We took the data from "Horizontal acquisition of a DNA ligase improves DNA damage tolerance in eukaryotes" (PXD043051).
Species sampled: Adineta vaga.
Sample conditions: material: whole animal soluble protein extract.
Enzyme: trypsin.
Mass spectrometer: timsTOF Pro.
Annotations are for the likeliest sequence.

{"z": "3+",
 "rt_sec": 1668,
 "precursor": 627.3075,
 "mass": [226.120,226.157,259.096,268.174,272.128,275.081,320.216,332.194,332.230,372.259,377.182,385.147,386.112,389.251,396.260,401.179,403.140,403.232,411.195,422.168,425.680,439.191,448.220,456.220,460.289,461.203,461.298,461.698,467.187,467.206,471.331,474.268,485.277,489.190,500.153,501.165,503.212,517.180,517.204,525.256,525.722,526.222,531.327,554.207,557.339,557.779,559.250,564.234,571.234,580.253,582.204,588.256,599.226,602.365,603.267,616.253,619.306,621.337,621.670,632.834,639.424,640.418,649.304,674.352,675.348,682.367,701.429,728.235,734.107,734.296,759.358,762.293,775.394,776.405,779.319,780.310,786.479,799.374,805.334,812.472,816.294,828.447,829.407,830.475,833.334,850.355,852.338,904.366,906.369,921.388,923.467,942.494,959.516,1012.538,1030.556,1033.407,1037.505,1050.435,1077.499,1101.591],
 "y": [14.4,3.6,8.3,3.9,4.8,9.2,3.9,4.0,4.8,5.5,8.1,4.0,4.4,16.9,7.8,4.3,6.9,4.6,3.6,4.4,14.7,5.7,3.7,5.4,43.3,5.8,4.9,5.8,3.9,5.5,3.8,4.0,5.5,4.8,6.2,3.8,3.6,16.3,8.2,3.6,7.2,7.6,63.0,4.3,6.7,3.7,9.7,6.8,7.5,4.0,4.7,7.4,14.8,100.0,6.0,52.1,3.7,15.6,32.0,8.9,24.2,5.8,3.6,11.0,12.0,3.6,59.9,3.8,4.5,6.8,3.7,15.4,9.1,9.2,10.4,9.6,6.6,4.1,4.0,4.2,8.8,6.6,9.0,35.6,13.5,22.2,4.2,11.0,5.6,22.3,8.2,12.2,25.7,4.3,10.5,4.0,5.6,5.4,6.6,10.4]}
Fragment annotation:
275.081  b2
332.230  y2
377.182  internal NVY
386.112  b3-NH3
389.251  y3
403.140  b3
448.220  internal NVYA
456.220  internal NQNV
460.289  y4
489.190  a4
500.153  b4-NH3
517.180  b4
531.327  y5
588.256  a5
599.226  b5-NH3
602.365  y6
616.253  b5
632.834  y12²⁺
682.367  y13²⁺
701.429  y7
762.293  b6-NH3
779.319  b6
812.472  y8-H2O
830.475  y8
833.334  b7-NH3
850.355  b7
904.366  b8-NH3
921.388  b8
942.494  y9-NH3
959.516  y9
1012.538  y10-H2O
1030.556  y10
1033.407  b9-NH3
1050.435  b9
1101.591  y11
Proposed peptide: C[Carbamidomethyl]NQNVYAAEEVAAAGK[Carbamidomethyl]K (70%); alternatively C[Carbamidomethyl]NQNVYAAEEVAAAGKK[Carbamidomethyl] (5%)